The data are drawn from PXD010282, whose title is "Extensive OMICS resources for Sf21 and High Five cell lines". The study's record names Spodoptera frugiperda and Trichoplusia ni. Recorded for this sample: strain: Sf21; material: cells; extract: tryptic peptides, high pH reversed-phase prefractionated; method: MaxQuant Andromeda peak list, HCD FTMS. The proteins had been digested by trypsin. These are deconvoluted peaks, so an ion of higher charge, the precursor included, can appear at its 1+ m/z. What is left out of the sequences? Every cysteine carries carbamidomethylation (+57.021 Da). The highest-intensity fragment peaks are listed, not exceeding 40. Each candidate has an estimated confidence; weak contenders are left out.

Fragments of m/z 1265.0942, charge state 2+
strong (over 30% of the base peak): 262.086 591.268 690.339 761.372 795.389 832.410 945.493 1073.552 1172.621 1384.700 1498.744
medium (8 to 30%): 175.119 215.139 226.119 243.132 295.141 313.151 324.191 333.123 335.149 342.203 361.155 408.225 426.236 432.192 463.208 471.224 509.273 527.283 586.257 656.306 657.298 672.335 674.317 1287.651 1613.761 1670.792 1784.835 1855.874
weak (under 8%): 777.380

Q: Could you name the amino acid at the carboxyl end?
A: R (arginine).

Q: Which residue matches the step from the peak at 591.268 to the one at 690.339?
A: The two peaks differ by 99.071; this matches valine (V), residue mass 99.068.

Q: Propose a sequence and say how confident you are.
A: ELVM(ox)NAANGDNPDVQLAAVQQCR
Confidence in the match: 99%

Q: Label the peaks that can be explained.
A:
1384.700	y_12+
761.372	y_6+
591.268	y_4+
1073.552	y_9+
832.410	y_7+
945.493	y_8+
690.339	y_5+
1172.621	y_10+
1498.744	y_13+
262.086	M(ox)N internal
656.306	b_6-H2O+
1670.792	y_15+
463.208	y_3+
1784.835	y_16+
1855.874	y_17+
324.191	b_3-H2O+
335.149	y_2+
333.123	M(ox)NA internal
657.298	b_6-NH3+
175.119	y_1+
586.257	b_5-NH3+
243.132	b_2+
471.224	b_4-H2O+
361.155	VM(ox)N internal
674.317	b_6+
1287.651	y_11+
1613.761	y_14+
342.203	b_3+
215.139	a_2+
432.192	VM(ox)NA internal

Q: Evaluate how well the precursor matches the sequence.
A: Compared with the calculated m/z (1265.0947), the error amounts to -0.4 ppm.

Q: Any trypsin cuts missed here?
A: Count: 0.